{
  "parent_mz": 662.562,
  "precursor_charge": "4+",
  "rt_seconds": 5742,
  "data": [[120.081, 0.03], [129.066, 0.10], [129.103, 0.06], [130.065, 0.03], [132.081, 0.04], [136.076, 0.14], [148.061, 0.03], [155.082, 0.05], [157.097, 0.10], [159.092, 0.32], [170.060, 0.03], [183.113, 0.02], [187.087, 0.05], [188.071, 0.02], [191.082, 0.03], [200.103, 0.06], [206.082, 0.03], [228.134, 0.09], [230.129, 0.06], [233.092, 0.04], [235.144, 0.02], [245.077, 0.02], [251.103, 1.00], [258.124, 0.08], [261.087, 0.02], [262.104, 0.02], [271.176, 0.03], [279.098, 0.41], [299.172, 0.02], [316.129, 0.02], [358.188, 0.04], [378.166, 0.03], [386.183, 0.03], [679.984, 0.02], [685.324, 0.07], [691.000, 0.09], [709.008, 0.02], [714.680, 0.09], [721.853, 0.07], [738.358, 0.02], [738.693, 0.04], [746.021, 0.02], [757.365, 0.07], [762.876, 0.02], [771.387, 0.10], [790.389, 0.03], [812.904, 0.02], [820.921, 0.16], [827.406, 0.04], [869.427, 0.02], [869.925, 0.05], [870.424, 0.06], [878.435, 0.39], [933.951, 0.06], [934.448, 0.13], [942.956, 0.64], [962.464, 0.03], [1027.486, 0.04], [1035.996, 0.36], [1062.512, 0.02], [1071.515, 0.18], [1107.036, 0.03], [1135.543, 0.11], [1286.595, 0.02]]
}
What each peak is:
148.061	y1
262.104	y2
827.406	y6
1286.595	y11
721.853	y12++
771.387	y13++
820.921	y14++
878.435	y15++
942.956	y16++
1035.996	y17++
691.000	y17+++
1071.515	y18++
714.680	y18+++
1107.036	y19++
738.358	y19+++
1135.543	y20++
757.365	y20+++
790.389	y21+++
279.098	b2
378.166	b3
245.077	y2-NH3
762.876	y13-NH3++
869.427	y15-H2O++
869.925	y15-NH3++
933.951	y16-H2O++
934.448	y16-NH3++
1027.486	y17-NH3++
1062.512	y18-H2O++
261.087	b2-H2O
251.103	a2
129.066	int. GA
129.103	int. VG-CO
157.097	int. VG
200.103	int. GAA
228.134	int. VGA
230.129	int. AW-CO
258.124	int. AW
299.172	int. VGAA
316.129	int. WE
386.183	int. GAAW
120.081	immonium F
136.076	immonium Y
159.092	immonium W
738.693	y19+++ isotope
870.424	y15-NH3++ isotope
Best hit: DYVGAAWEDVVRC(+57.02)GGGKVRYFNE - 99%
Modifications: carbamidomethylation on C13
Elemental formula: C117H171N33O36S
Backbone bonds with an ion: 14 of 22
Precursor neutral mass: 2646.219 Da
Residues whose order the peaks leave open: D1-Y2, C13-K17, V18-F21

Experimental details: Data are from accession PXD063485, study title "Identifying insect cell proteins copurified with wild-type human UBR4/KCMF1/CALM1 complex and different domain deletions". Species: Trichoplusia ni. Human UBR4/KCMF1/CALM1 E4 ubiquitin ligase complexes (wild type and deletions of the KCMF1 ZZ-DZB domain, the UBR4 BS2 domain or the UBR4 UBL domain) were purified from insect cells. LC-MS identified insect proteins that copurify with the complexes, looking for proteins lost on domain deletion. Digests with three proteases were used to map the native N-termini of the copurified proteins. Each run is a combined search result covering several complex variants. The sample: strain: High Five cells; material: purified recombinant human UBR4/KCMF1/CALM1 complex with copurified insect proteins; extract: HisTrap affinity and size-exclusion purification. Proteolysis: Asp-N. The instrument in this experiment was Orbitrap Exploris 480; ions were fragmented by HCD.